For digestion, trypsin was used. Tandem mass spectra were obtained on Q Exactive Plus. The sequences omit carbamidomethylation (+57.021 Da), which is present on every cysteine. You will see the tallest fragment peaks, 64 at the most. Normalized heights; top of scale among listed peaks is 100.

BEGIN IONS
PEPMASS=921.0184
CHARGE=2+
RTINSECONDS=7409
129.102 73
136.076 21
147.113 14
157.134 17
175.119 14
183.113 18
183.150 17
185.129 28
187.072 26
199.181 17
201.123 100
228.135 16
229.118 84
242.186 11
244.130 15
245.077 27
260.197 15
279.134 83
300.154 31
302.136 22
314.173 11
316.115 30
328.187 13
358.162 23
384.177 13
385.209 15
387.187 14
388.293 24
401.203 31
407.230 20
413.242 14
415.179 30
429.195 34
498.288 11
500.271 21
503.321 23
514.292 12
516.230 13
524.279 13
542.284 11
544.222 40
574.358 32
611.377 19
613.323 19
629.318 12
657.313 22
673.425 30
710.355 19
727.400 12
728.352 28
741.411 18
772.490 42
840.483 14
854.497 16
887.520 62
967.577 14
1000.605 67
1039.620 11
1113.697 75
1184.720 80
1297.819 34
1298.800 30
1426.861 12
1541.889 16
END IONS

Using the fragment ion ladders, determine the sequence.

From precursor m/z 921.0184 and charge 2+, the neutral mass comes to 1840.022 Da.

The y series goes from the C-terminus, and its starting value is water plus a proton (19.018):
y1 147.113: +128.095 = K
y2 260.197: +113.084 = L/I
y3 388.293: +128.096 = K
y4 503.321: +115.028 = D
y5 574.358: +71.037 = A
y6 673.425: +99.067 = V
y7 772.490: +99.065 = V
y8 887.520: +115.030 = D
y9 1000.605: +113.085 = L/I
y10 1113.697: +113.092 = L/I
y11 1184.720: +71.023 = A
y12 1297.819: +113.099 = L/I
y13 1426.861: +129.042 = E
y14 1541.889: +115.028 = D
Intact peptide (MH+) less the final y ion: 299.14 = an unread stretch

b series (read from the N-terminus; start 1.007, a proton):
b2 229.118: +228.111 = a gap that could be D + L/I, or E + V, or M + P
b3 300.154: +71.036 = A
b4 415.179: +115.025 = D
b5 544.222: +129.043 = E
b6 657.313: +113.091 = L/I
b7 728.352: +71.039 = A

Combined: <228.111>ADELALLDVVADKLK. These steps give only the mass of each gap. I and L are not distinguished.

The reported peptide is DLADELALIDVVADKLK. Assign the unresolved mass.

DL accounts for the 228.111 gap (calc. 228.111).
Total: 1840.019 Da calculated, 1840.022 Da from the precursor.

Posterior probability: 99%
Peak identities:
m/z 129.102: y1-H2O
m/z 147.113: y1
m/z 157.134: internal LA-CO
m/z 185.129: internal LA
m/z 187.072: internal AD
m/z 201.123: a2
m/z 229.118: b2
m/z 242.186: y2-H2O
m/z 244.130: internal DK
m/z 245.077: internal DE
m/z 260.197: y2
m/z 300.154: b3
m/z 314.173: internal ELA
m/z 316.115: internal ADE
m/z 328.187: internal IDV
m/z 358.162: internal DEL
m/z 385.209: internal DVVA
m/z 387.187: a4
m/z 388.293: y3
m/z 413.242: internal ALID
m/z 415.179: b4
m/z 503.321: y4
m/z 516.230: a5
m/z 544.222: b5
m/z 574.358: y5
m/z 629.318: a6
m/z 657.313: b6
m/z 673.425: y6
m/z 728.352: b7
m/z 772.490: y7
m/z 854.497: y16-H2O++
m/z 887.520: y8
m/z 1000.605: y9
m/z 1113.697: y10
m/z 1184.720: y11
m/z 1297.819: y12
m/z 1426.861: y13
m/z 1541.889: y14